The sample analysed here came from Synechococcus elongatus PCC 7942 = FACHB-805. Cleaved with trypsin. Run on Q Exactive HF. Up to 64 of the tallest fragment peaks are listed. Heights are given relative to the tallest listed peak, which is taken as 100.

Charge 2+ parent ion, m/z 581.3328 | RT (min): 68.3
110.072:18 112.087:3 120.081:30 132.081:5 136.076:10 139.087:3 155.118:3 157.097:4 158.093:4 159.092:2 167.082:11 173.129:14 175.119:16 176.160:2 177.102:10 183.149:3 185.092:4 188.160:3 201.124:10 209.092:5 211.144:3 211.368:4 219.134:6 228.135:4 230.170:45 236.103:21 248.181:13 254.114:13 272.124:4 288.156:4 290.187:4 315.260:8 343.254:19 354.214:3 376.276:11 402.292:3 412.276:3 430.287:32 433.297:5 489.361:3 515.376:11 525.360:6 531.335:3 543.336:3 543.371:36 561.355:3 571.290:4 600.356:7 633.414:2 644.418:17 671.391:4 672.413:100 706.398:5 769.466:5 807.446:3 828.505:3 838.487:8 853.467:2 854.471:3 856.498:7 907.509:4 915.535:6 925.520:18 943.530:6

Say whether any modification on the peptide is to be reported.
Yes, it is modified: a TMT 6/10/11-plex tag on the N-terminus.

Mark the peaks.
internal PS-CO at 157.097 | internal PS-H2O at 167.082 | internal PS at 185.092 | y2-H2O at 201.124 | y2 at 219.134 | tag ion at 230.170 | internal PSS-H2O at 254.114 | internal PSS at 272.124 | y3-H2O at 288.156 | a1 at 315.260 | b1 at 343.254 | a2 at 402.292 | b2-H2O at 412.276 | b2 at 430.287 | a3 at 515.376 | b3-H2O at 525.360 | b3 at 543.371 | a4 at 644.418 | b4 at 672.413 | b5 at 769.466 | a6 at 828.505 | b6-H2O at 838.487 | b6 at 856.498 | a7 at 915.535 | b7-H2O at 925.520 | b7 at 943.530

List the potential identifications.
(+229.16)-LSIEPSSLS [99%]

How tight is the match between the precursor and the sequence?
Against the calculated m/z of 581.3319, the error is +1.6 ppm.

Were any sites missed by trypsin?
Count: 0.

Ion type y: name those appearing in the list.
y2.

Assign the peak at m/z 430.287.
You are looking at b2 at m/z 430.287, which corresponds to the first 2 residues (LS), charge 1+.